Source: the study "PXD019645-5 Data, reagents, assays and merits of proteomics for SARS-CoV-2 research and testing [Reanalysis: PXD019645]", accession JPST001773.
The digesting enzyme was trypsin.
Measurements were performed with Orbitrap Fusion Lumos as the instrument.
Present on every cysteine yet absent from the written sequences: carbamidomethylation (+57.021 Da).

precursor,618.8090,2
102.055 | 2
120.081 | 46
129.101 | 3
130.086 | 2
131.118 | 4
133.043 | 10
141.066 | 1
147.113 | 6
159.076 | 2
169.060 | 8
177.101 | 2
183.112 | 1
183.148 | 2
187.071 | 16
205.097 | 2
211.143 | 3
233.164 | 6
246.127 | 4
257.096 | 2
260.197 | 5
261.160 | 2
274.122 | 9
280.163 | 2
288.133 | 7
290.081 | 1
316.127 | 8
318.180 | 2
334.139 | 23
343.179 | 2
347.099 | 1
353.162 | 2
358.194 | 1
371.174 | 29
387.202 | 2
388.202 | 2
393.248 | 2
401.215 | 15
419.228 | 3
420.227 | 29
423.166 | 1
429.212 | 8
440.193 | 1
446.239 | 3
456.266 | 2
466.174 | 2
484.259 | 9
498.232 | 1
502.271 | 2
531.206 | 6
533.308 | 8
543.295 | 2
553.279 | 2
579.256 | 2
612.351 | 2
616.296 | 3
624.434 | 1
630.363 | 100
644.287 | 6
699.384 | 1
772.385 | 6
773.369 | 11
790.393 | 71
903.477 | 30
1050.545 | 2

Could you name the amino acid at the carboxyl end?
Lysine, written K.

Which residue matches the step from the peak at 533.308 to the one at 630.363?
They sit 97.055 apart, and that matches proline (P) (residue mass 97.053).

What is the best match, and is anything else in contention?
EGFLCPLCLK (secure, 99%)

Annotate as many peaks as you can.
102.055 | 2 a1
120.081 | 46 immonium F
129.101 | 3 y1-H2O
130.086 | 2 y1-NH3
131.118 | 4 ?
133.043 | 10 immonium C(cam)
141.066 | 1 ?
147.113 | 6 y1
159.076 | 2 a2
169.060 | 8 b2-H2O
177.101 | 2 int GF-CO
183.112 | 1 ?
183.148 | 2 int PL-CO
187.071 | 16 b2
205.097 | 2 int GF
211.143 | 3 int PL
233.164 | 6 int FL-CO
246.127 | 4 int LC-CO
257.096 | 2 ?
260.197 | 5 y2
261.160 | 2 int FL
274.122 | 9 int LC
280.163 | 2 ?
288.133 | 7 ?
290.081 | 1 ?
316.127 | 8 b3-H2O
318.180 | 2 int GFL
334.139 | 23 b3
343.179 | 2 ?
347.099 | 1 ?
353.162 | 2 ?
358.194 | 1 ?
371.174 | 29 int LCP
387.202 | 2 int LCL
388.202 | 2 ?
393.248 | 2 ?
401.215 | 15 ?
419.228 | 3 ?
420.227 | 29 y3
423.166 | 1 ?
429.212 | 8 b4-H2O
440.193 | 1 ?
446.239 | 3 ?
456.266 | 2 ?
466.174 | 2 ?
484.259 | 9 int LCPL
498.232 | 1 ?
502.271 | 2 ?
531.206 | 6 int CPLC
533.308 | 8 y4
543.295 | 2 ?
553.279 | 2 ?
579.256 | 2 ?
612.351 | 2 ?
616.296 | 3 ?
624.434 | 1 ?
630.363 | 100 y5
644.287 | 6 ?
699.384 | 1 ?
772.385 | 6 ?
773.369 | 11 y6-NH3
790.393 | 71 y6
903.477 | 30 y7
1050.545 | 2 y8

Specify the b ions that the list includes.
b2 and b3.

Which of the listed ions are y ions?
y1, y2, y3, y4, y5, y6, y7 and y8.

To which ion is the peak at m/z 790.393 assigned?
m/z 790.393 is y6: the last 6 residues (CPLCLK), charge 1+.